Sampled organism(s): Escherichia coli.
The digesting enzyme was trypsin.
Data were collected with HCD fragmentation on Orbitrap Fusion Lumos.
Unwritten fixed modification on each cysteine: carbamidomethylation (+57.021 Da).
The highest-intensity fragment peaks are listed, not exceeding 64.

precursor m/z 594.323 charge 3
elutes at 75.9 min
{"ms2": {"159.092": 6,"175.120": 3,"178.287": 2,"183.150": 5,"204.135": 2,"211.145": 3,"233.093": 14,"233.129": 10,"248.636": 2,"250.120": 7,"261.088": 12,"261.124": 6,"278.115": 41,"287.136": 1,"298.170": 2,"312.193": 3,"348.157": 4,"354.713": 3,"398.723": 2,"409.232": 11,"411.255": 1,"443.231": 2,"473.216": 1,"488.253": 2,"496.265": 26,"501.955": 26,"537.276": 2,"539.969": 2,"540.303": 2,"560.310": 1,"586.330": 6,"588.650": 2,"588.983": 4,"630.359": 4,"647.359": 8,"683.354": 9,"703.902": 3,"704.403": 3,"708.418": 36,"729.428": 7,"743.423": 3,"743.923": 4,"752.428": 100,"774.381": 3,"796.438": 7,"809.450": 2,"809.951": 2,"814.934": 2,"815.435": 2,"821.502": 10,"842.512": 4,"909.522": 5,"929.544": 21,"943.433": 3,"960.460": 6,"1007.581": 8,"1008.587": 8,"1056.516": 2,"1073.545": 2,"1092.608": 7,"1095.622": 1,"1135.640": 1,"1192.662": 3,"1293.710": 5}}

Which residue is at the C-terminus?
Arginine (R)

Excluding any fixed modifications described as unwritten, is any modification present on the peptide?
Nope.

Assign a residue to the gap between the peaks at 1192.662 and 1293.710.
That is a gap of 101.048, so it matches threonine (T) (residue mass 101.048).

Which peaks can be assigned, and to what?
175.120 is y1 +R, 409.232 is y3 +PH, 496.265 is y4 +S, 248.636 is y4^2+, 298.170 is y5^2+ +V, 708.418 is y6 +L, 354.713 is y6^2+, 821.502 is y7 +I, 411.255 is y7^2+, 1007.581 is y8 +W, 1135.640 is y9 +Q, 1192.662 is y10 +G, 1293.710 is y11 +T, 647.359 is y11^2+, 703.902 is y12^2+ +L, 752.428 is y13^2+ +P, 501.955 is y13^3+, 809.450 is y14^2+ +N, 539.969 is y14^3+, 278.115 is b2 +YN, 488.253 is b4 +PL, 774.381 is b7 +TGQ, 960.460 is b8 +W, 1073.545 is b9 +I, 743.423 is y13-H2O^2+, 261.088 is b2-NH3, 943.433 is b8-NH3, 1056.516 is b9-NH3, 250.120 is a2, 588.650 is parent-NH3^3+, 183.150 is internal-PL-CO, 211.145 is internal-PL, 287.136 is internal-TGQ, 312.193 is internal-PLT, 473.216 is internal-TGQW, 683.354 is internal-PLTGQW, 159.092 is immonium W, 540.303 is y14^3+ isotope, 588.983 is parent-NH3^3+ isotope, 704.403 is y12^2+ isotope, 743.923 is y13-H2O^2+ isotope, 809.951 is y14^2+ isotope, 1008.587 is y8 isotope

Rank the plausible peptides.
YNPLTGQWILVSPHR
ID confidence: almost certain
Other contenders: none